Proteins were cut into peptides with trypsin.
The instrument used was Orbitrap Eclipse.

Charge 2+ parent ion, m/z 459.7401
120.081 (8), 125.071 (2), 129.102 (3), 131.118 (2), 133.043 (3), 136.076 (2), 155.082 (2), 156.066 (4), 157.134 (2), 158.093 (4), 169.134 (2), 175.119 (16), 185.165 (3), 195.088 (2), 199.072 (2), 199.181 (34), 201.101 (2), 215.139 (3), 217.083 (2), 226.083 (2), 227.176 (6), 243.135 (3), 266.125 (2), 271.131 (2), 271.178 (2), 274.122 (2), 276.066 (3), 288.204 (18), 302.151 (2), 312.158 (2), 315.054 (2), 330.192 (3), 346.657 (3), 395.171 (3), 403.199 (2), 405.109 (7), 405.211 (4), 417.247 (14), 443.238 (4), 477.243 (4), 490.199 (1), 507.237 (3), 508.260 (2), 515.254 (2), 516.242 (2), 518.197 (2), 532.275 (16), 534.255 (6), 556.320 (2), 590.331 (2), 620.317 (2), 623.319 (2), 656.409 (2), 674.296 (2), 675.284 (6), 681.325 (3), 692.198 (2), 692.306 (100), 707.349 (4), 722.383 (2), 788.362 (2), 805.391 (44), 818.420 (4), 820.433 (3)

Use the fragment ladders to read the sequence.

The precursor is at m/z 459.7401, its charge is 2+, and its neutral mass is 917.466 Da.

y ladder, starting at 19.018 for water plus a proton, read from the C-terminus:
y1 175.119: +156.101 = R
y2 288.204: +113.085 = L/I
y3 417.247: +129.043 = E
y4 532.275: +115.028 = D
y5 692.306: +160.031 = C(+57.02)
y6 805.391: +113.085 = L/I
From the final y ion to the whole peptide (MH+): 113.08 = L/I

Sequence matched: ILC[Carbamidomethyl]DEIR (theoretical mass 917.464 Da). The steps do not tell L from I, so the letters chosen there are not shown by the ladders.

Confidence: 99%
Explained peaks:
C(cam) immonium	133.043
y_1-NH3	158.093
y_1	175.119
a_2	199.181
int. EI-CO	215.139
b_2	227.176
int. EI	243.135
y_2-NH3	271.178
int. LC[Carbamidomethyl]	274.122
int. C[Carbamidomethyl]D	276.066
y_2	288.204
y_5++	346.657
y_6++	403.199
int. C[Carbamidomethyl]DE	405.109
y_3	417.247
int. LC[Carbamidomethyl]DE	518.197
y_4	532.275
y_5-H2O	674.296
y_5-NH3	675.284
y_5	692.306
y_6-NH3	788.362
y_6	805.391